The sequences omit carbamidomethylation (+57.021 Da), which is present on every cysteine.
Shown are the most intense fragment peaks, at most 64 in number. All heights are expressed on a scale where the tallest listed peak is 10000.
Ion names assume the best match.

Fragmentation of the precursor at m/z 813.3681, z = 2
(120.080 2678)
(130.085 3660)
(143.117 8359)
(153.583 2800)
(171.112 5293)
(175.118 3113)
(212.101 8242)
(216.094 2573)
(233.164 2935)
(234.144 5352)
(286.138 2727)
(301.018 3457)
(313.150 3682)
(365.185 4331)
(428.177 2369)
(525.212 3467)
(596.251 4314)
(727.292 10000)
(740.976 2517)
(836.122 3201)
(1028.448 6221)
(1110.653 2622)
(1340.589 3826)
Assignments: 234.144 = y2 +SK; 365.185 = y3 +M; 525.212 = y4 +C; 596.251 = y5 +A; 727.292 = y6 +M; 1028.448 = y9 +TTV; 1340.589 = y12 +PNT; 171.112 = b2 +GL; 286.138 = b3 +D; 130.085 = y1-NH3; 143.117 = a2; 212.101 = int. PN; 313.150 = int. PNT; 428.177 = int. DPNT
Plausible peptides:
1. GLDPNTTTVMACMSK (99%)
Mods: only the fixed ones | Formula: C65H112N18O24S3 | Calculated mass: 1624.7259 Da | Precursor mass error: -2.6 ppm | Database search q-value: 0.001 | Protein match: CBS domain-containing protein (NITMOv2_1283, A0A0K2G9R5) | Location: 218-232 | Measured neutral mass: 1624.722 Da | Order not shown by the fragments: G1-L2, P4-T6, T7-V9, S14-K15

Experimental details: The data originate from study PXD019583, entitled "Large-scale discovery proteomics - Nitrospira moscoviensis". Biological source: Nitrospira moscoviensis. The sample: run type: fraction series; strain: M-1; genome: NZ_CP011801.1; material: cells; medium: NOB mineral salts medium with nitrite; setting: membrane bioreactor, steady state; extract: soluble protein fraction, high pH reversed-phase fractionated; fraction: high pH fraction 5. Proteolytic enzyme: trypsin. Data acquired on Q Exactive.